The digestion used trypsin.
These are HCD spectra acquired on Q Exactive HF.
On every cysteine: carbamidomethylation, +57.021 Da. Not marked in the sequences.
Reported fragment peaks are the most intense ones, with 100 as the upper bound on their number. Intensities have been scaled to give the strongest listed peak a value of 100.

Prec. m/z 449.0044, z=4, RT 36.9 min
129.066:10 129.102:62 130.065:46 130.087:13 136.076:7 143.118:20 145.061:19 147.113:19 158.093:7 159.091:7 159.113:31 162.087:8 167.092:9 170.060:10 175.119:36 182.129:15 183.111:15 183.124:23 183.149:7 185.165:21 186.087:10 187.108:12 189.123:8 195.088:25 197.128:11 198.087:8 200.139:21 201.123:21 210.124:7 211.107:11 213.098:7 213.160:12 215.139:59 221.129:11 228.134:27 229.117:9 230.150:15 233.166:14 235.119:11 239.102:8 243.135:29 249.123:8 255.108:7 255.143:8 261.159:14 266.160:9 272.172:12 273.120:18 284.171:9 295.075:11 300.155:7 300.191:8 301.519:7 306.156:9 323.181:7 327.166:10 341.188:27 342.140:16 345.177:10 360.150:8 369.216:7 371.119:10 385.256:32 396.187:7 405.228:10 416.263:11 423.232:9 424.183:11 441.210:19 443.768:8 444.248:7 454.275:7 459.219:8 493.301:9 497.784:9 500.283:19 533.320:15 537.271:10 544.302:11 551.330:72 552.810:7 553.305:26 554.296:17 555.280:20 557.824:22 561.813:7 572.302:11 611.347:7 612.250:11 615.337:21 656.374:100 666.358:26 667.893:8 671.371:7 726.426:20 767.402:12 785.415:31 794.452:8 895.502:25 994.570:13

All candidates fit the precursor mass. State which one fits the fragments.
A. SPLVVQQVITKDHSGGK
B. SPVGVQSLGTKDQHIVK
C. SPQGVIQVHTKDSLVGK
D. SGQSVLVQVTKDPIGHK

D (SGQSVLVQVTKDPIGHK).

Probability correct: 99%
Ion assignments:
* 129.102 = y1-18
* 130.087 = y1-17
* 145.061 = b2
* 147.113 = y1
* 255.108 = b3-18
* 266.160 = y2-18
* 273.120 = b3
* 284.171 = y2
* 300.191 = internal SVL
* 323.181 = y3-18
* 327.166 = internal TKD-18
* 341.188 = y3
* 342.140 = b4-18
* 345.177 = internal TKD
* 360.150 = b4
* 441.210 = b5-18
* 454.275 = y4
* 459.219 = b5
* 497.784 = y9(2+)
* 551.330 = y5
* 552.810 = y10-18(2+)
* 553.305 = y10-17(2+)
* 554.296 = b6-18
* 555.280 = b6-17
* 561.813 = y10(2+)
* 572.302 = b6
* 611.347 = y11(2+)
* 666.358 = y6
* 667.893 = y12(2+)
* 671.371 = b7
* 794.452 = y7
* 895.502 = y8
* 994.570 = y9